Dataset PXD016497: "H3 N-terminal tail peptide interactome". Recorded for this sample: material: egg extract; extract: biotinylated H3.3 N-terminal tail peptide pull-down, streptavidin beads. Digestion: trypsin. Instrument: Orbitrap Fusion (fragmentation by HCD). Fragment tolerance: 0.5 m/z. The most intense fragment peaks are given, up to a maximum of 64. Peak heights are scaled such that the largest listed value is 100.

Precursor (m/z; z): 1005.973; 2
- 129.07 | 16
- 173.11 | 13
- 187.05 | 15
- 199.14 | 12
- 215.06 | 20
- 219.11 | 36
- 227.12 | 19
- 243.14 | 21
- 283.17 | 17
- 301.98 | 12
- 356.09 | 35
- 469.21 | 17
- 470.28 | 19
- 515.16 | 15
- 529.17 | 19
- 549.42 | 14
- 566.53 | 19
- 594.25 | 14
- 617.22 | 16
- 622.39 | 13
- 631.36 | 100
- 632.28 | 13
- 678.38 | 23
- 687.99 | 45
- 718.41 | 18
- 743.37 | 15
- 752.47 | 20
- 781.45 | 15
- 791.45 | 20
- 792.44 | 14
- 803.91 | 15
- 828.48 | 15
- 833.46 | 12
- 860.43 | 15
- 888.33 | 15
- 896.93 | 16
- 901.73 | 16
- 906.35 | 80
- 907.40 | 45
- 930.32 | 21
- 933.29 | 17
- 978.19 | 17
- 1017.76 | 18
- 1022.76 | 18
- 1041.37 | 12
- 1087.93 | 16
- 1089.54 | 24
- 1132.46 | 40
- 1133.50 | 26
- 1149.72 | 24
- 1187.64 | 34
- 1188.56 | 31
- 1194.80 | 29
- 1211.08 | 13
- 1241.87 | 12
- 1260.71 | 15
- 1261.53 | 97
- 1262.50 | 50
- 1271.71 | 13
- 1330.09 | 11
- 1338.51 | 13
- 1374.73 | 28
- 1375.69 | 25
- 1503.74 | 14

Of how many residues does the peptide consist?
Peptide length = 17 residues.

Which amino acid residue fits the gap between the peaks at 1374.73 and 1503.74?
That is a gap of 129.01, so it matches glutamate (E) (residue mass 129.04).

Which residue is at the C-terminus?
Leucine or isoleucine, symbol L/I.

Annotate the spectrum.
187.05: a_2+
215.06: b_2+
219.11: y_2+
515.16: b_4+
631.36: b_10++
678.38: b_5+
687.99: b_11++
752.47: b_12++
791.45: b_6+
803.91: b_13++
888.33: b_7-H2O+
896.93: b_15++
906.35: b_7+
907.40: b_7+ isotope
1132.46: b_9+
1133.50: b_9+ isotope
1261.53: b_10+
1262.50: b_10+ isotope
1374.73: b_11+
1375.69: b_11+ isotope
1503.74: b_12+

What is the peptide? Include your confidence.
LTYHYLDPEEIECSVSI [very high]

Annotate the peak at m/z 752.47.
The ion observed at m/z 752.47 is b_12++. It represents the first 12 residues (LTYHYLDPEEIE), charge 2+.